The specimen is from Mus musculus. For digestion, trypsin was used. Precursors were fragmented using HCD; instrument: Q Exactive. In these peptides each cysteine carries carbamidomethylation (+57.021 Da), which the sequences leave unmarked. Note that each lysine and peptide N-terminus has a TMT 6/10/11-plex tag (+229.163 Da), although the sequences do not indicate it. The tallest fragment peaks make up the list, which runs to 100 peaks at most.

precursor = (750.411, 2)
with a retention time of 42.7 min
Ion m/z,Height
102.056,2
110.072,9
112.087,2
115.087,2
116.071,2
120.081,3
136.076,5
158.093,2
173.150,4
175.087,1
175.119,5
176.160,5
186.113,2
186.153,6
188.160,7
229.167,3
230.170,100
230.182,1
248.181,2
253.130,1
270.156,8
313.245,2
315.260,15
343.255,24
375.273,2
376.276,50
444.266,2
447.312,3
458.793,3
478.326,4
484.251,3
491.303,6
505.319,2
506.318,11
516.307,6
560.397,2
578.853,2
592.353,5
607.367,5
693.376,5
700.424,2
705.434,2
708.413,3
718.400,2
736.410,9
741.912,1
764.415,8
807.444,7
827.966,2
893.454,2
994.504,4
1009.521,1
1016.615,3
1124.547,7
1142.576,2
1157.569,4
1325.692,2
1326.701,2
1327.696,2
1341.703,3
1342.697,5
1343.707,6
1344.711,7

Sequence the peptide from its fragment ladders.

Charge 2+ and m/z 750.411 put the neutral mass of the precursor at 1498.807 Da.

y ladder, starting at 19.018 for water plus a proton, read from the C-terminus:
y1 376.276: +357.258 = K(+229.16)
y2 491.303: +115.027 = D
y? 693.376: +202.073 = maybe A + M, or D + S; order not shown
y? 764.415: +71.039 = A
y? 893.454: +129.039 = E
y? 994.504: +101.050 = T
y? 1157.569: +163.065 = Y
Last y ion to whole peptide (MH+): 342.25 = L/I with the terminal +229.16

b ladder from the N-terminus, baseline proton = 1.007:
b1 343.255: +342.248 = L/I with the terminal +229.16
b2 506.318: +163.063 = Y
b3 607.367: +101.049 = T
b4 736.410: +129.043 = E
b5 807.444: +71.034 = A
b? 1009.521: +202.077 = maybe A + M, or D + S, or T + T; order not shown
b? 1124.547: +115.026 = D
Difference between MH+ less water and the last b ion: 357.26 = K(+229.16)

Together the steps give LYTEA<202.077>DK, with each open stretch written as its mass. Any L could be I.

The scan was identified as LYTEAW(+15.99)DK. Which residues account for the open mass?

- W(+15.99): calculated 202.074, observed 202.077
Its calculated mass is 1498.807 Da, and the precursor gives 1498.807.

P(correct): 90%
Ions assigned: 102.056: E immonium, 136.076: Y immonium, 230.170: cleaved tag, 315.260: a1, 343.255: b1, 376.276: y1, 478.326: a2, 491.303: y2, 506.318: b2, 607.367: b3, 693.376: y3, 708.413: a4, 718.400: b4-H2O, 736.410: b4, 764.415: y4, 807.444: b5, 893.454: y5, 994.504: y6, 1009.521: b6, 1124.547: b7, 1157.569: y7